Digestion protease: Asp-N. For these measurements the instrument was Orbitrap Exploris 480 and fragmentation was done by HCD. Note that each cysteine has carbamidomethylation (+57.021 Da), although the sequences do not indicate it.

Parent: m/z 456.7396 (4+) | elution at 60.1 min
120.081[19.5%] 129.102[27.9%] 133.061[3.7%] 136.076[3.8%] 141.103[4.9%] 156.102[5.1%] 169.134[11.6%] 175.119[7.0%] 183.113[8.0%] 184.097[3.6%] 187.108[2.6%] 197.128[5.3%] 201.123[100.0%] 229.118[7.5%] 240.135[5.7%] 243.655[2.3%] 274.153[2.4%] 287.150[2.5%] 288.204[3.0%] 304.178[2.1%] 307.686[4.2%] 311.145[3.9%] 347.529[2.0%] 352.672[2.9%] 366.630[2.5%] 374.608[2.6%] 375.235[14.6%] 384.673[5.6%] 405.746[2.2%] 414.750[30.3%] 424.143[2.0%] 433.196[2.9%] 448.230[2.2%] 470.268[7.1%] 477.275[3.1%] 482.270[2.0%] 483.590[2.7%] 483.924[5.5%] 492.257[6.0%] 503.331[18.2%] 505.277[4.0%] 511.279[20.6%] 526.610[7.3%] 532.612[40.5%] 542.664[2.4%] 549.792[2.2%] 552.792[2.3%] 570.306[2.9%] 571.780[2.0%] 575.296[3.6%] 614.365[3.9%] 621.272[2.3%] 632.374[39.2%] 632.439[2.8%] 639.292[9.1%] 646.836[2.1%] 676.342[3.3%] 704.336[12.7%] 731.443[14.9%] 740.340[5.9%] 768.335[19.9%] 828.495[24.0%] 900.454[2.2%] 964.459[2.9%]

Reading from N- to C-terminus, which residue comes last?
That is arginine (R).

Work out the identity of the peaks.
120.081 imm F
169.134 internal PV-CO
175.119 y1
197.128 internal PV
201.123 a2
229.118 b2
243.655 y4-NH3 2+
288.204 y2
304.178 internal FR
307.686 y5-H2O 2+
375.235 y3
405.746 y7-H2O 2+
414.750 y7 2+
470.268 y8-H2O 2+
483.590 y12 3+
492.257 internal FRST
503.331 y4
532.612 y13 3+
552.792 y9 2+
570.306 y14 3+
614.365 y5-H2O
632.374 y5
646.836 y11 2+
731.443 y6
828.495 y7

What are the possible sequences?
DLFRSTM(ox)EPVEKSLR, confident